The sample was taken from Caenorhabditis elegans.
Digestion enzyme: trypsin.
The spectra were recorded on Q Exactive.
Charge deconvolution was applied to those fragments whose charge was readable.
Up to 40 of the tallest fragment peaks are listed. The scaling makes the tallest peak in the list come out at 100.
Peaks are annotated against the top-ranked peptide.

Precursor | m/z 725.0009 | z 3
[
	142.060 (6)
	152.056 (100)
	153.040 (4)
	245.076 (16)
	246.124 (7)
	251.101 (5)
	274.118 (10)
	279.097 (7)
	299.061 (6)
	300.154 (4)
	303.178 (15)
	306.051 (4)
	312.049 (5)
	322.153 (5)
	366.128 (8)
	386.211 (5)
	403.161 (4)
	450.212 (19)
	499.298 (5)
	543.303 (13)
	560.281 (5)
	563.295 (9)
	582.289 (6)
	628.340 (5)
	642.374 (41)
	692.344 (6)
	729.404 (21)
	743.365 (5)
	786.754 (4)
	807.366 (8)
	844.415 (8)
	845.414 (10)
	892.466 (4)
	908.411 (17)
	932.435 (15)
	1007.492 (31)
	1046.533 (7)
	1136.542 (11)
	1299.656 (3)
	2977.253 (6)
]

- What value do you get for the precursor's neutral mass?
  M = (m/z − 1.00728) × 3 = 2171.981 Da.

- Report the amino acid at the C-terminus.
  Arginine, written R.

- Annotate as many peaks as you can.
  322.153 is y2+ | 450.212 is y3+ | 563.295 is y4+ | 692.344 is y5+ | 807.366 is y6+ | 908.411 is y7+ | 543.303 is b4+ | 642.374 is b5+ | 729.404 is b6+ | 892.466 is b7+ | 1007.492 is b8+ | 1136.542 is b9+ | 386.211 is y3-CH4SO+ | 499.298 is y4-CH4SO+ | 628.340 is y5-CH4SO+ | 743.365 is y6-CH4SO+ | 844.415 is y7-CH4SO+ | 366.128 is internal SYD

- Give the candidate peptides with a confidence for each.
  RC[Carbamidomethyl]LIVSYDEETDEIQM[Oxidation]R
Estimated confidence: 99%